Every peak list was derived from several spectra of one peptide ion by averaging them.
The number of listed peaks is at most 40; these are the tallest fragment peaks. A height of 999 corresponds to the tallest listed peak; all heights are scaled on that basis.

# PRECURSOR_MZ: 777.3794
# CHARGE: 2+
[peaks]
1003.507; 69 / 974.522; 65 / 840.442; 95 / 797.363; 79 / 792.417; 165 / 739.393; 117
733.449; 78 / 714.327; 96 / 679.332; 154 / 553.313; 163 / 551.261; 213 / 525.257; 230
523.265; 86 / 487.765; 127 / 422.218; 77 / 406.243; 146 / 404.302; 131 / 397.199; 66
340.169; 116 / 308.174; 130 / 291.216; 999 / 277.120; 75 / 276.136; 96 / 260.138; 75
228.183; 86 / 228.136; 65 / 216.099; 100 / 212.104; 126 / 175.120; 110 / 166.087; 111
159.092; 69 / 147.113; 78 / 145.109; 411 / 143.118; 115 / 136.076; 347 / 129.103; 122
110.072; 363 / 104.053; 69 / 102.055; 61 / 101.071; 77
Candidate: [iTRAQ4plex]-YNEYTWFDK[iTRAQ4plex] [99%]
Elemental formula: C69[13C]6H100N14[15N]2O20
Calculated mass: 1552.7442 Da
Ions assigned: 291.216 is y1 +K[iTRAQ4plex]; 406.243 is y2 +D; 553.313 is y3 +F; 739.393 is y4 +W; 840.442 is y5 +T; 1003.507 is y6 +Y; 308.174 is b1 +[iTRAQ4plex]-Y; 422.218 is b2 +N; 551.261 is b3 +E; 714.327 is b4 +Y; 797.363 is b5-H2O; 523.265 is a3; 102.055 is imm E; 136.076 is imm Y; 159.092 is imm W; 145.109 is tag ion

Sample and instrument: Species sampled: Plasmodium falciparum. Fragmentation mode: HCD.